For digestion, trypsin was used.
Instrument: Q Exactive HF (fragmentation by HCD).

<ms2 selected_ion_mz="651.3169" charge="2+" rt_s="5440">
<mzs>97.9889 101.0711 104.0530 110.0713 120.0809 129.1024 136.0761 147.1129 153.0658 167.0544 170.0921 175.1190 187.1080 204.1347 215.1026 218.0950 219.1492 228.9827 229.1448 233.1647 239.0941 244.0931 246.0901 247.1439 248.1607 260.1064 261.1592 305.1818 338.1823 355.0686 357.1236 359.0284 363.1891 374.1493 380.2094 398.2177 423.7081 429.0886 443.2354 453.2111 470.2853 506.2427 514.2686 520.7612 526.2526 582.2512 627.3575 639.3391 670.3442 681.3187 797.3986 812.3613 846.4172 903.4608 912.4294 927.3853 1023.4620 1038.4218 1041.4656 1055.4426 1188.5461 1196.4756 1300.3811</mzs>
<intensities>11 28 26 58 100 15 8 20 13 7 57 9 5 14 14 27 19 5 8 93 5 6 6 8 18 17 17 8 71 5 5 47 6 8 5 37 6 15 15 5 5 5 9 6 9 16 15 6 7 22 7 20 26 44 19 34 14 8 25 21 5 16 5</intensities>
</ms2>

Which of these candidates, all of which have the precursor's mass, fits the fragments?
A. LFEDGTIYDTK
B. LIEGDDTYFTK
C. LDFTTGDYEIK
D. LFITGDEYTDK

Option A: LFEDGTIYDTK.

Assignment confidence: 99%
Identified fragments: immonium F (120.0809) | y1-H2O (129.1024) | immonium Y (136.0761) | y1 (147.1129) | a2 (233.1647) | y2 (248.1607) | b2 (261.1592) | y3 (363.1891) | y4 (526.2526) | y5 (639.3391) | y7 (797.3986) | y8 (912.4294) | y9-H2O (1023.4620) | y9 (1041.4656) | y10 (1188.5461)